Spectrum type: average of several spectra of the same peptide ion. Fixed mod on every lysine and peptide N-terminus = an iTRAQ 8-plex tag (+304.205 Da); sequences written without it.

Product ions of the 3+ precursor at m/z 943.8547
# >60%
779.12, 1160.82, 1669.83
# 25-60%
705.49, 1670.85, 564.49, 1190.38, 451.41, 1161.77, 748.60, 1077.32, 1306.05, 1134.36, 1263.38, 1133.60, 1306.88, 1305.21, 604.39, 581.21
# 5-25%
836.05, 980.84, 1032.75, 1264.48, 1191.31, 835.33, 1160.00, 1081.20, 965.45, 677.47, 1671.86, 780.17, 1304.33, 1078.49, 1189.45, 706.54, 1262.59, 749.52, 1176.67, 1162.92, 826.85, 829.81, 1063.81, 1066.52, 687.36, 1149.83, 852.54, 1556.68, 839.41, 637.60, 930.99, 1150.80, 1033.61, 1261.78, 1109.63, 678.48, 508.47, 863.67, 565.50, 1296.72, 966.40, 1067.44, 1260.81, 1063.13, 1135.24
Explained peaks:
| m/z | ion |
|---|---|
| 451.41 | y1 +K |
| 564.49 | y2 +I |
| 748.60 | y4 +AI |
| 1063.81 | y7 +DSI |
| 1160.82 | y8 +P |
| 581.21 | y8^2 |
| 637.60 | y9^2 +I |
| 1063.13 | y17^2 |
| 604.39 | b3 +DAI |
| 705.49 | b4 +T |
| 1109.63 | b8 |
| 1556.68 | b12 |
| 779.12 | b12^2 |
| 1669.83 | b13 +I |
| 1077.32 | b18^2 |
| 1133.60 | b19^2 +I |
| 1190.38 | b20^2 +I |
| 1032.75 | b17-H2O^2 |
| 677.47 | y3 or a4 |
| 565.50 | y2 iso1 |
| 706.54 | b4 iso1 |
| 749.52 | y4 iso1 |
| 1161.77 | y8 iso1 |
| 1670.85 | b13 iso1 |
Putative peptide: DAITPGSYFGNEIPDSIAIIK
Estimated confidence: confident, 99%
PTMs: only the fixed ones; Calculated monoisotopic mass: 2828.5421 Da; Protein's organism: Arabidopsis thaliana; Residues whose order the peaks leave open: D1-I3, P5-Y8, F9-E12, D15-I17

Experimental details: This sample is of Arabidopsis thaliana origin. Fragmentation type: CID. Expect fragment mass errors of up to 0.5 m/z.